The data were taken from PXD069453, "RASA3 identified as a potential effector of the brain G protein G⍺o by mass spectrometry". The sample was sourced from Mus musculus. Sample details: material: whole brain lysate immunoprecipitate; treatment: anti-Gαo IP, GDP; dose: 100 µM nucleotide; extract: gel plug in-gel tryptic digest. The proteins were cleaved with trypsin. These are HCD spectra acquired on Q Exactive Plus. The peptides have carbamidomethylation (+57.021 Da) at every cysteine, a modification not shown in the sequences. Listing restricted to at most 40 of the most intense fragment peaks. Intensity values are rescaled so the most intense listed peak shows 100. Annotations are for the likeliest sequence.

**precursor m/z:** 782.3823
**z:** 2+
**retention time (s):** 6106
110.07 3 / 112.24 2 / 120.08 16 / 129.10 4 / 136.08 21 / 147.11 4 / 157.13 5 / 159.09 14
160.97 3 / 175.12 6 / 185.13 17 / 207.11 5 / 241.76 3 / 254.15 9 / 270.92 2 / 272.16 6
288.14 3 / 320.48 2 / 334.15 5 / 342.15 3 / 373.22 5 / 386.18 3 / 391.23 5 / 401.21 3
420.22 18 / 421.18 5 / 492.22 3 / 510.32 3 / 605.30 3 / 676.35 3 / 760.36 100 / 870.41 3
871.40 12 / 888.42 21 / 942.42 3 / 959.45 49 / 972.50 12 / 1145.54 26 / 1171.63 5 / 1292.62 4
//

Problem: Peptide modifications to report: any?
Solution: No, none.

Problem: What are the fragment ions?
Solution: 175.12 = y1 +R, 420.22 = y4 +ASS, 760.36 = y7 +PQD, 888.42 = y8 +Q, 959.45 = y9 +A, 1145.54 = y10 +W, 185.13 = b2 +LA, 272.16 = b3 +S, 605.30 = b5 +FW, 676.35 = b6 +A, 870.41 = y8-H2O, 871.40 = y8-NH3, 942.42 = y9-NH3, 254.15 = b3-H2O, 401.21 = b4-H2O, 157.13 = a2, 334.15 = int FW, 386.18 = int WAQ, 421.18 = int SFW, 492.22 = int ASFW, 120.08 = Imm-F, 159.09 = Imm-W

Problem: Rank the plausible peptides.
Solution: LASFWAQPQDASSR, confident, 99%

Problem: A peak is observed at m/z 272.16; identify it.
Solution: The ion b3 accounts for m/z 272.16: the first 3 residues (LAS), charge 1+.

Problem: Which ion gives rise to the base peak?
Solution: At m/z 760.36 the ion is y7, which denotes the last 7 residues (PQDASSR), charge 1+.

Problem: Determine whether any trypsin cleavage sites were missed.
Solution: None were missed.